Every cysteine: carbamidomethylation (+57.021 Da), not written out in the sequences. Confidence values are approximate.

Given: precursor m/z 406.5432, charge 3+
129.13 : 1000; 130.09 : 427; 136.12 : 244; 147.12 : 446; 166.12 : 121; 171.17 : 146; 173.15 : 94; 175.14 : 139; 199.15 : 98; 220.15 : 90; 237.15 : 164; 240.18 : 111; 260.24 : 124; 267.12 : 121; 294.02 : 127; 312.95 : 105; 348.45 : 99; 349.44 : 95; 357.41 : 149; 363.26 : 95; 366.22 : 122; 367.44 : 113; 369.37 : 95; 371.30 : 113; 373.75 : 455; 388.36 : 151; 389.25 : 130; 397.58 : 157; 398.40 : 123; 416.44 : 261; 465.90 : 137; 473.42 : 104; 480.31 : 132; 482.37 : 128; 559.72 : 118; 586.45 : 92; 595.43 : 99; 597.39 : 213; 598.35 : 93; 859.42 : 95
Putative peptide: VHEKEDGYIK
Estimated confidence: very high, 99%
Alternatives: -
Elemental formula: C54H84N14O18
Theoretical neutral mass: 1216.6088 Da
Error: -0.8 ppm
Explained intensity: 44%
Bond coverage: 7 of 9
Observed mass: 1216.608 Da
Order not fixed by the main ion series: K4-E5, G7-Y8
Fragment annotation:
129.13 : 1000 y1-H2O; 130.09 : 427 none; 136.12 : 244 imm. Y; 147.12 : 446 y1; 166.12 : 121 none; 171.17 : 146 none; 173.15 : 94 none; 175.14 : 139 none; 199.15 : 98 none; 220.15 : 90 none; 237.15 : 164 b2; 240.18 : 111 none; 260.24 : 124 y2; 267.12 : 121 none; 294.02 : 127 none; 312.95 : 105 none; 348.45 : 99 none; 349.44 : 95 none; 357.41 : 149 none; 363.26 : 95 none; 366.22 : 122 b3; 367.44 : 113 none; 369.37 : 95 none; 371.30 : 113 none; 373.75 : 455 y9+++; 388.36 : 151 none; 389.25 : 130 none; 397.58 : 157 none; 398.40 : 123 none; 416.44 : 261 none; 465.90 : 137 none; 473.42 : 104 none; 480.31 : 132 y4; 482.37 : 128 y8-H2O++; 559.72 : 118 y9++; 586.45 : 92 none; 595.43 : 99 y5; 597.39 : 213 none; 598.35 : 93 none; 859.42 : 95 none

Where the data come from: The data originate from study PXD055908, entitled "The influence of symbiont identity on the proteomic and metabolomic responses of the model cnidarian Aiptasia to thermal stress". Material from Exaiptasia diaphana was analysed. Sample conditions: material: host tissue fraction (symbionts removed). Enzymatic digestion was performed using trypsin. The mass spectrometer used was Orbitrap Fusion Lumos, with HCD as the fragmentation method. Low-resolution MS/MS; allow 0.5 m/z on fragment masses.